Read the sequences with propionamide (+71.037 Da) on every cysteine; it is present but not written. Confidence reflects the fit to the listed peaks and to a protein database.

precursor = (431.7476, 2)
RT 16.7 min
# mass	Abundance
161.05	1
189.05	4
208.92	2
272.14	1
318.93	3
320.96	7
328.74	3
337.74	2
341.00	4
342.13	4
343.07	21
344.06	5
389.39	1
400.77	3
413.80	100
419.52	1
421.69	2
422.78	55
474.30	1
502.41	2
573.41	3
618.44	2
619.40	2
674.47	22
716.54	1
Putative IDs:
  STTAIIEK (very high, 99%)
Modifications: none | Calculated monoisotopic mass: 861.4807 Da | Error: -0.1 ppm | Cleavages seen: 3 of 7 | Observed mass: 861.481 Da
Fragment annotation: 189.05 [b2], 272.14 [b3-H2O], 328.74 [y6-H2O^2], 343.07 [b4-H2O], 422.78 [parent-H2O^2], 474.30 [b5], 573.41 [y5], 674.47 [y6]

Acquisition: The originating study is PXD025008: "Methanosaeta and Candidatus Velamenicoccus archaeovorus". Cleavage enzyme: trypsin. The instrument in this experiment was LTQ Orbitrap Velos; ions were fragmented by CID. MS2 resolution: low (0.5 m/z tolerance).